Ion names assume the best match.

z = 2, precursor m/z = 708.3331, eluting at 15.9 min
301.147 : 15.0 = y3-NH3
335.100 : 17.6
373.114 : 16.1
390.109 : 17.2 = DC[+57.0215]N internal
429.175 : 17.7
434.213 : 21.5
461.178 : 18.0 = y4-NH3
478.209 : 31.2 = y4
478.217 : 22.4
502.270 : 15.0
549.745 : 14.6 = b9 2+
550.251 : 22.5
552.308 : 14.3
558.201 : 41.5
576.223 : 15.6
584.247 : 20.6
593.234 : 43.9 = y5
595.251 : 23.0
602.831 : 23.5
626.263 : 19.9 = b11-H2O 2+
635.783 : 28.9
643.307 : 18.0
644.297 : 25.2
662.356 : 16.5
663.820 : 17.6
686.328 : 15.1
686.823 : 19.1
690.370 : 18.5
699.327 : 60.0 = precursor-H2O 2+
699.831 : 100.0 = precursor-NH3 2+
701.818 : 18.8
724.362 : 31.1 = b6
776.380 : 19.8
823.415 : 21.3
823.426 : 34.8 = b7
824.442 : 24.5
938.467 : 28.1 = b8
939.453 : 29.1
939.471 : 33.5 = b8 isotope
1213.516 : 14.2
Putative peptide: RTTTTYVDC[+57.0215]NGK (confidence 90%)
Mods: carbamidomethylation on C9
Calculated monoisotopic mass: 1414.6511 Da
Error: +0.4 ppm
Cleavages seen: 4 of 11
Organism: Candidatus Lokiarchaeum
Order not fixed by the main ion series: R1-Y6, N10-K12

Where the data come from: The biological material was derived from Candidatus Lokiarchaeum ossiferum. Experimental condition: material: formaldehyde-crosslinked cell lysate; treatment: IgG beads (control); extract: immunoprecipitation, on-bead digest. The proteins were cleaved with trypsin. Run on timsTOF HT.